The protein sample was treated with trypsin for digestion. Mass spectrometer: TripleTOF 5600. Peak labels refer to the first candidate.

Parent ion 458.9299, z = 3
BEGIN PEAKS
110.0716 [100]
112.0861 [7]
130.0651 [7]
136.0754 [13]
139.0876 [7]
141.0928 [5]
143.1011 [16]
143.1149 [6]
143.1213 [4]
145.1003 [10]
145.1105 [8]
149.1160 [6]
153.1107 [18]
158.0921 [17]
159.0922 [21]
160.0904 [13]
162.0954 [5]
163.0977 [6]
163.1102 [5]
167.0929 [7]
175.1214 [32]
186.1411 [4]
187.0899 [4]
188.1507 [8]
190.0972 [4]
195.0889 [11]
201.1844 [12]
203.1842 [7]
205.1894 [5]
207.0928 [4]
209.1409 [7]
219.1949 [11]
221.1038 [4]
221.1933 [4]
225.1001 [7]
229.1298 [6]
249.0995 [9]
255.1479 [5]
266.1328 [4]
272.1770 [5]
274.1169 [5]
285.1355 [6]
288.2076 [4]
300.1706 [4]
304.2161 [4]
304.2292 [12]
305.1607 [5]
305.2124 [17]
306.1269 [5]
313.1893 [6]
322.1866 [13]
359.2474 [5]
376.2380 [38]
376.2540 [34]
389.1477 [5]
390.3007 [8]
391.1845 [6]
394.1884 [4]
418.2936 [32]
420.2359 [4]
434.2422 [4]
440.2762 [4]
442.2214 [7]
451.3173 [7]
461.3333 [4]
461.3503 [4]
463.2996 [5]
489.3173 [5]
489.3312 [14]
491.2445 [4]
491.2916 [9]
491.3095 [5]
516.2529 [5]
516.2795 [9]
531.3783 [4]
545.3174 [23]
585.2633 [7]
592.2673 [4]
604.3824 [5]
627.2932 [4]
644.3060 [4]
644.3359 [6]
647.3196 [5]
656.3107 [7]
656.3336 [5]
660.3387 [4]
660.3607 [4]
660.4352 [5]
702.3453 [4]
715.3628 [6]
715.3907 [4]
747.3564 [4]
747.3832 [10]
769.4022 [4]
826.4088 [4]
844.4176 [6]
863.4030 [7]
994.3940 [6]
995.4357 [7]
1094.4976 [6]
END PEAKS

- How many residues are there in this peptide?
  9 residues.

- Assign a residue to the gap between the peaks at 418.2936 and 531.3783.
  Gap 113.0847: leucine or isoleucine (L/I), residue mass 113.0841.

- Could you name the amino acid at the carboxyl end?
  Arginine, symbol R.

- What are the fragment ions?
  175.1214 y1; 322.1866 y2; 516.2795 y4; 644.3359 y5; 715.3628 y6; 844.4176 y7; 418.2936 b1; 531.3783 b2; 660.4352 b3; 158.0921 y1-NH3; 305.1607 y2-NH3; 442.2214 y3-NH3; 627.2932 y5-NH3; 826.4088 y7-H2O; 390.3007 a1; 394.1884 internal AQGH; 110.0716 H immonium; 112.0861 R-NH3 immonium; 305.2124 cleaved tag

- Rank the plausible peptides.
  (+304.21)-LLEAQGHFR [very strong]

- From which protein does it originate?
  Spectrin alpha, non-erythrocytic 1 (SPTAN1, A0ABI8AFI9), residues 2084 to 2092.

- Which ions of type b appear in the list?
  b1, b2 and b3.

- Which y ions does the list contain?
  y1, y2, y4, y5, y6 and y7.